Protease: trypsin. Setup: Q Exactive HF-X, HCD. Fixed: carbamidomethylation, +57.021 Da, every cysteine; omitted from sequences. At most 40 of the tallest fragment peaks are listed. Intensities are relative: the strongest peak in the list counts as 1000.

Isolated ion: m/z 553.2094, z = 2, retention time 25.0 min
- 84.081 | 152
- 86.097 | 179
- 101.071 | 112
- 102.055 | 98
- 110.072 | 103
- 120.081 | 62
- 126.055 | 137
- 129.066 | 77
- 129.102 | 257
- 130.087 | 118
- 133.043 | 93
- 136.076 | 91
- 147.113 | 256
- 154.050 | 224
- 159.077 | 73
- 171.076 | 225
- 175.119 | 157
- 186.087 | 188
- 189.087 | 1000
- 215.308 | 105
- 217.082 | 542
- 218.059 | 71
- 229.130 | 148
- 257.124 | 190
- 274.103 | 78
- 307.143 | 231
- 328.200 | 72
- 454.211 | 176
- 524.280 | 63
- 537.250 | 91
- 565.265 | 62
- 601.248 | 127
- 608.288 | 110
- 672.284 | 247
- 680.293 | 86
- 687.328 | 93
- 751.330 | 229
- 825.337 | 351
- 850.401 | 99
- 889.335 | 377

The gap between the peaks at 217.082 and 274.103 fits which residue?
The observed gap, 57.021, agrees with the residue mass of glycine (G), 57.021.

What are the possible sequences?
SEGCAM[Oxidation]FCK [99%]

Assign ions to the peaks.
84.081: Imm-K-NH3
102.055: Imm-E
120.081: Imm-F
129.102: y1-H2O
130.087: y1-NH3
133.043: Imm-C(cam)
147.113: y1
189.087: a2
217.082: b2
218.059: int(GC)
274.103: b3
307.143: y2
454.211: y3
537.250: y4-CH4SO
601.248: y4
608.288: y5-CH4SO
672.284: y5
825.337: y7-CH4SO
889.335: y7
Apparently also in the isolation window: GAGAVADAAM[Oxidation]EK (2+, m/z 553.76): b2 129.066, b3 186.087, b4 257.124, y5 565.265, y6 680.293, y7 751.330, y8 850.401